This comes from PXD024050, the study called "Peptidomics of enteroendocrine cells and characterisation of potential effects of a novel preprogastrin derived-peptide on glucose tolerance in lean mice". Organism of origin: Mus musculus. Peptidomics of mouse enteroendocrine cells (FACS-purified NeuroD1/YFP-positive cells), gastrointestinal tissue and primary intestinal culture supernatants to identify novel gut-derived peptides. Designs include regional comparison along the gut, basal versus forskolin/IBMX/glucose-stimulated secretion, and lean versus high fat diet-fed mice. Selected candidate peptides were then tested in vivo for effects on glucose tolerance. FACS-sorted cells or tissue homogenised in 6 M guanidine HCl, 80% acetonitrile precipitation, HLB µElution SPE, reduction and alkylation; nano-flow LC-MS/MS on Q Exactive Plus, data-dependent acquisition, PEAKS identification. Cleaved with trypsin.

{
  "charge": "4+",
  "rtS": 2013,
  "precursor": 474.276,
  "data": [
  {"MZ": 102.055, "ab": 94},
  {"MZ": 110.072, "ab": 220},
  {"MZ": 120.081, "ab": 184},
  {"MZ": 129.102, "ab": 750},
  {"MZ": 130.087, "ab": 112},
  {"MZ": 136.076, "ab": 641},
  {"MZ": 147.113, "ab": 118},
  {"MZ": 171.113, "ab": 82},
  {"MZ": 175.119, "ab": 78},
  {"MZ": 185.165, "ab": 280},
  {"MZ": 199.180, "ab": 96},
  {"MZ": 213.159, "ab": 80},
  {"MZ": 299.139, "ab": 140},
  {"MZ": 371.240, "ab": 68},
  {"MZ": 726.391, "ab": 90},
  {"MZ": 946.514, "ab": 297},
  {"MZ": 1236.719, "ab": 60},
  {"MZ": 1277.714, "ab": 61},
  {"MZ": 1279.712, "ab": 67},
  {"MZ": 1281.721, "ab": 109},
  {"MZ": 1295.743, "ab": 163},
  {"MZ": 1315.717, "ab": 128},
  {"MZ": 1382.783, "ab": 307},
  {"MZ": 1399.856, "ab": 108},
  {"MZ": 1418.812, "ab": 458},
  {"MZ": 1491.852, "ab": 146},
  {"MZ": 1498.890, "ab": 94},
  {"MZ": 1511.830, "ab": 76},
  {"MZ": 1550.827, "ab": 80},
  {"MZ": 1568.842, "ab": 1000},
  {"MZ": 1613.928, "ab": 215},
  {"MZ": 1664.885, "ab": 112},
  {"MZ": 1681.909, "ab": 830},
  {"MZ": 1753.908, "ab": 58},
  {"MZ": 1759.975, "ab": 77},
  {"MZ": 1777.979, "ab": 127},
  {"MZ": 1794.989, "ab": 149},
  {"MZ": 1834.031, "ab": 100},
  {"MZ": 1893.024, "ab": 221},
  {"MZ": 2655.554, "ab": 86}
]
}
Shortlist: {"VLLGETGKEKLPRYYK": "confident"}
Calculated monoisotopic mass: 1893.0724 Da; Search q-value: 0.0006; Protein: Small ribosomal subunit protein uS17 (Rps11, P62281); Taxon: Mus musculus; Neutral mass: 1893.075 Da; Order not fixed by the main ion series: G7-L11, P12-Y15
Fragment ions: 147.113 -> y1 +K; 726.391 -> y5; 1281.721 -> y10; 1382.783 -> y11 +T; 1511.830 -> y12 +E; 1568.842 -> y13 +G; 1681.909 -> y14 +L; 1794.989 -> y15 +L; 213.159 -> b2 +VL; 129.102 -> y1-H2O; 130.087 -> y1-NH3; 1550.827 -> y13-H2O; 1664.885 -> y14-NH3; 1777.979 -> y15-NH3; 185.165 -> a2; 171.113 -> int(LG); 102.055 -> immonium E; 136.076 -> immonium Y